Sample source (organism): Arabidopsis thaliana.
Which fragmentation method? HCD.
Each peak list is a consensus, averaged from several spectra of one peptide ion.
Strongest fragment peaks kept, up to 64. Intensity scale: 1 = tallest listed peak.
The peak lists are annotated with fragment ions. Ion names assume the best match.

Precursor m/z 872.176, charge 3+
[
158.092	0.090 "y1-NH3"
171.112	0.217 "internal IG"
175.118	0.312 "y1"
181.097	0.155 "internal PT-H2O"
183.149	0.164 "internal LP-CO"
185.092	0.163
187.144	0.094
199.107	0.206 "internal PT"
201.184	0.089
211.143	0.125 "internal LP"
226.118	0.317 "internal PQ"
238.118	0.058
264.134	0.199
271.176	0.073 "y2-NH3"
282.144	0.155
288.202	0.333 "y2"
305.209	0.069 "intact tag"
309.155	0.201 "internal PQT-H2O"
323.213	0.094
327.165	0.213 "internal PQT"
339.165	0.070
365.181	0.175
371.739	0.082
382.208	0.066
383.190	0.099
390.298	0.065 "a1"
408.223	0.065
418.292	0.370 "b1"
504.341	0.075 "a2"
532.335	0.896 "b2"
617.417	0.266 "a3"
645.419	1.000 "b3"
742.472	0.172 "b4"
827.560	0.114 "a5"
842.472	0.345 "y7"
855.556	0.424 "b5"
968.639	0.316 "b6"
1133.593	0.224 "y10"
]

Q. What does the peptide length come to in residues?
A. 21 amino acid residues.

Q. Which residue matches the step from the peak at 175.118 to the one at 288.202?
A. With a residue mass of 113.084, leucine or isoleucine (L/I) matches the gap of 113.084.

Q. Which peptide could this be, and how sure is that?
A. (itraq8)-LNLPILPTTTIGSFPQTVELR
Probability: 99%
Lower-ranked matches: -